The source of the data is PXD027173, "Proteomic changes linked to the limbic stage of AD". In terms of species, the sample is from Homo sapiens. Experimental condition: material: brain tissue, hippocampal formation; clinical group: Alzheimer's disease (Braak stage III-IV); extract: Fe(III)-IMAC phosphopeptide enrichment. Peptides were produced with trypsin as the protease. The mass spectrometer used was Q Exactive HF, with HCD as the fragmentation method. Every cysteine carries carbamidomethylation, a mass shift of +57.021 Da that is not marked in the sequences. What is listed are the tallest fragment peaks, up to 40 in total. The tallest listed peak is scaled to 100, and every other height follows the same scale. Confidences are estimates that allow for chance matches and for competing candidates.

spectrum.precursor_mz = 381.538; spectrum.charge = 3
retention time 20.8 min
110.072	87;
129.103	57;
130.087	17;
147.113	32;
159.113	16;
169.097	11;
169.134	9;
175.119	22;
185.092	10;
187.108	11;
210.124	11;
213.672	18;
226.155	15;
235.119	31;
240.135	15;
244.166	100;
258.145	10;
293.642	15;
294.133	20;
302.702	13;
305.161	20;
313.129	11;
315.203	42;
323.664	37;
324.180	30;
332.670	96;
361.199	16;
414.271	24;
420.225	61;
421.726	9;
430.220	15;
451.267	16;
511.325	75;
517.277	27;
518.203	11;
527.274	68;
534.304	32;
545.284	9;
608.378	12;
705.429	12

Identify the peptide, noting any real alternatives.
QKT[Phospho]PPPVAPK, very strong

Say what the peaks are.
{"y2": 244.166, "y5": 511.325, "y1-H2O": 129.103, "y3": 315.203, "b5-H3PO4": 534.304, "y1": 147.113, "y4": 414.271, "y1-NH3": 130.087, "y2-H2O": 226.155, "b2-NH3": 240.135, "y7": 705.429, "y6": 608.378, "b4-NH3": 518.203}